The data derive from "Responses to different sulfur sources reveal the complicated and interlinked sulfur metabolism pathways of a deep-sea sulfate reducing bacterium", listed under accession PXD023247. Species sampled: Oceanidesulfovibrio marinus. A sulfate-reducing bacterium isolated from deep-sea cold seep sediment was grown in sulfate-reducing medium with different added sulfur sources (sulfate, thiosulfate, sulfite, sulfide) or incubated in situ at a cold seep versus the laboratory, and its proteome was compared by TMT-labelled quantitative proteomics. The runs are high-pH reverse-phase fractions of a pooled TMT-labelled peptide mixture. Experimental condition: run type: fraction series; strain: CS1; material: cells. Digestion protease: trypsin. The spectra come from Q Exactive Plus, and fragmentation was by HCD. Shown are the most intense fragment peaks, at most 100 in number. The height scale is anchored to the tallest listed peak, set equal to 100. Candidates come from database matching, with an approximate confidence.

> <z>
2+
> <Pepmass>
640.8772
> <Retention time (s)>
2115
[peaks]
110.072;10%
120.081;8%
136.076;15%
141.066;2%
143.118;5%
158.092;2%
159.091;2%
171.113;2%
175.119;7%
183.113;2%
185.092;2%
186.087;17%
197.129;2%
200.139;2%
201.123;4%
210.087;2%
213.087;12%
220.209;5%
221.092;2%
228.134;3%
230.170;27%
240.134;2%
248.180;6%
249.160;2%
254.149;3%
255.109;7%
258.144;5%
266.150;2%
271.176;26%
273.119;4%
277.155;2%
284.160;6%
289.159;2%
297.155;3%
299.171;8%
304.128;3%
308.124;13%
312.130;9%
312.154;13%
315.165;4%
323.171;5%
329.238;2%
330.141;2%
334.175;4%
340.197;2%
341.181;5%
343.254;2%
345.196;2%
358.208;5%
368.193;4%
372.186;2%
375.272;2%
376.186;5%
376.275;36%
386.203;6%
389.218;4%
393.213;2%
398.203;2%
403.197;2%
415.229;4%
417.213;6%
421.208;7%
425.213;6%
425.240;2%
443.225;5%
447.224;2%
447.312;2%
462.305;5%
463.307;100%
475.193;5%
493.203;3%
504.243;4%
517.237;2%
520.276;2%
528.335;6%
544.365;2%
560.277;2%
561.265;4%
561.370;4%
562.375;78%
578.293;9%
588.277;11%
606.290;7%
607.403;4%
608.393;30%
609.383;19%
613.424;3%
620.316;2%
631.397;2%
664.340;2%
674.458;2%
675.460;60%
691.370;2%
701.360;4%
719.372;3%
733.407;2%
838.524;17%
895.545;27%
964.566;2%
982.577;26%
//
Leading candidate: AGGLSGYLVSK[TMT6plex] - firm, 99%
Modified residues: a TMT 6/10/11-plex tag on K11; Formula: C55[13C]4H98N13[15N]O17; Cleavages seen: 8 of 10; Source protein: Glycine betaine/L-proline ABC transporter substrate-binding protein ProX (proX, A0A6P1ZF96); Organism: Oceanidesulfovibrio marinus
Fragment ions: 376.275 y1 | 463.307 y2 | 562.375 y3 | 675.460 y4 | 838.524 y5 | 895.545 y6 | 982.577 y7 | 186.087 b3 | 299.171 b4 | 386.203 b5 | 443.225 b6 | 606.290 b7 | 719.372 b8 | 544.365 y3-H2O | 964.566 y7-H2O | 368.193 b5-H2O | 425.213 b6-H2O | 588.277 b7-H2O | 701.360 b8-H2O | 158.092 a3 | 271.176 a4 | 358.208 a5 | 415.229 a6 | 578.293 a7 | 143.118 GL-CO internal | 171.113 GL internal | 183.113 LS-H2O internal | 201.123 LS internal | 221.092 GY internal | 228.134 GGL internal | 240.134 GLS-H2O internal | 249.160 YL-CO internal | 258.144 GLS internal | 277.155 YL internal | 308.124 SGY internal | 315.165 GGLS internal | 334.175 GYL internal | 421.208 LSGY internal | 136.076 Imm-Y | 230.170 cleaved tag